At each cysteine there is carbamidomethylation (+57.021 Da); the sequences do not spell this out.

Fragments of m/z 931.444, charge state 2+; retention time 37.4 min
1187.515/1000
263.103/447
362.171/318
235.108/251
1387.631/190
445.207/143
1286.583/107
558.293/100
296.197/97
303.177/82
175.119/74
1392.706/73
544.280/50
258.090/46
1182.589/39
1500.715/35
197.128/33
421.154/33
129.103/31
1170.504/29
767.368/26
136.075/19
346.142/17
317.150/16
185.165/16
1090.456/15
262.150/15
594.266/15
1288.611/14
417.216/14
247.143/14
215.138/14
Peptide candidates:
- DFVITVPCYYTAEQR, 99%
Mods: only the fixed ones; Explained intensity: 84%; Backbone bonds with an ion: 9 of 14; Protein: Heat shock protein (LMXM_18_1370, E9ARS1); Order not fixed by the main ion series: D1-F2, C8-Y9, Y10-E13
Peak labels: 136.075 immonium Y; 175.119 y1; 197.128 int(VP); 215.138 int(IT); 235.108 a2; 247.143 int(FV); 258.090 int(PC); 263.103 b2; 303.177 y2; 362.171 b3; 421.154 int(PCY); 558.293 b5-H2O; 594.266 y9(2+); 767.368 y6; 1090.456 y8; 1187.515 y9; 1286.583 y10; 1387.631 y11; 1500.715 y12

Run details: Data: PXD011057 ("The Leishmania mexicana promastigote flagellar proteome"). Source organism: Leishmania mexicana MHOM/GT/2001/U1103. Sample details: run type: fraction series; time: promastigote stage; material: deflagellated cell bodies; extract: detergent-soluble (1% octylglucoside supernatant); fraction: gel slice 3. Digestion enzyme: trypsin. Spectrometer: Q Exactive.